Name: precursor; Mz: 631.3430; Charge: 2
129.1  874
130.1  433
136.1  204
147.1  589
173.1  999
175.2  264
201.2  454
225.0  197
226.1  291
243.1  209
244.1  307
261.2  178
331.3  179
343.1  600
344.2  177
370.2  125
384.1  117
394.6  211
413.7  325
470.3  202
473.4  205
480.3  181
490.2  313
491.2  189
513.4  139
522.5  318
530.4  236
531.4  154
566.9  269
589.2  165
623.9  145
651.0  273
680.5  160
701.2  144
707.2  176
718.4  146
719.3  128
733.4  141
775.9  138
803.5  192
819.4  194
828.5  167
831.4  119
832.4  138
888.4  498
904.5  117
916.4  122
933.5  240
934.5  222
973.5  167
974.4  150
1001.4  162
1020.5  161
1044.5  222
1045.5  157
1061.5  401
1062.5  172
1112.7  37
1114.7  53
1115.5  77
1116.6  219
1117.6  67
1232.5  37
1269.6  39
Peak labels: {"y(1)": 147.1, "y(3)": 343.1, "y(4)": 490.2, "y(6)": 718.4, "y(7)": 819.4, "y(8)": 933.5, "y(9)": 1061.5, "b(2)": 201.2, "b(10)": 1115.5, "y(1)-H2O": 129.1, "y(9)-NH3": 1044.5, "a(2)": 173.1, "y(9)-NH3 13C": 1045.5, "y(9) 13C": 1062.5}
Match: TVQNTEVFPVK
Match confidence: 99%
Modified residues: none
Calculated mass: 1260.6714 Da
Error: +0.0 ppm
Bonds covered: 7 of 10
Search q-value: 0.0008
Measured neutral mass: 1260.671 Da
Residues the ladder does not order: T1-V2, E6-V7, P9-V10

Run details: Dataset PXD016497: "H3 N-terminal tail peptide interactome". Taxonomy: Xenopus laevis. Sample conditions: material: egg extract; extract: biotinylated H3.3 N-terminal tail peptide pull-down, streptavidin beads. The peptides come from proteins digested with trypsin. The measurements used Orbitrap Fusion as the mass spectrometer and HCD for fragmentation. Fragments were measured at unit resolution, so match them within 0.5 m/z.